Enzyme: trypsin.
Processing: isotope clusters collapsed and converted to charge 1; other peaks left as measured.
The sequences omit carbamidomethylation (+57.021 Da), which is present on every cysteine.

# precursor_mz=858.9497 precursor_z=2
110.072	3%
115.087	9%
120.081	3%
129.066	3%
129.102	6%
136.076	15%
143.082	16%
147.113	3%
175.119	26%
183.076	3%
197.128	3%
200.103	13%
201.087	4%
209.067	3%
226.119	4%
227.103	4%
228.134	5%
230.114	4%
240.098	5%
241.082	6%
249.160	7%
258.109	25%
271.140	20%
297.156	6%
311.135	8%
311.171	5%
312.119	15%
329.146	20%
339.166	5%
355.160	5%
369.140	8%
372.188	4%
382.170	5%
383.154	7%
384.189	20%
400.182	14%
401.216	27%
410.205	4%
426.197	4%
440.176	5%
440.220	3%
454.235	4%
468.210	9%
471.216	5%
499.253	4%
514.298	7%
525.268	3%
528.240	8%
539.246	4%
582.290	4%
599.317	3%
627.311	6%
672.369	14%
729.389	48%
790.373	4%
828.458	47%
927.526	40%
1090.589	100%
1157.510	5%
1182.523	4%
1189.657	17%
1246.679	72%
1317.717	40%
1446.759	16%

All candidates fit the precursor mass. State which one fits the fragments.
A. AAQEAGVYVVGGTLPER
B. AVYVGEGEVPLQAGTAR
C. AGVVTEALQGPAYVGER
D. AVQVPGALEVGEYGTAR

Candidate A. Ion matches (b and y): 19 for A, 1 for B, 3 for C and 1 for D.

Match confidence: 99%
Fragment assignments:
  175.119 y1
  401.216 y3
  514.298 y4
  672.369 y6
  729.389 y7
  828.458 y8
  927.526 y9
  1090.589 y10
  1189.657 y11
  1246.679 y12
  1317.717 y13
  1446.759 y14
  143.082 b2
  271.140 b3
  400.182 b4
  471.216 b5
  528.240 b6
  627.311 b7
  790.373 b8
  384.189 y3-NH3
  382.170 b4-H2O
  383.154 b4-NH3
  115.087 a2
  372.188 a4
  599.317 a7
  129.066 int AG
  183.076 int EA-H2O
  200.103 int AQ
  201.087 int EA
  227.103 int PE
  228.134 int AGV
  230.114 int QE-CO
  240.098 int QE-H2O
  258.109 int QE
  311.135 int AQE-H2O
  329.146 int AQE
  136.076 imm Y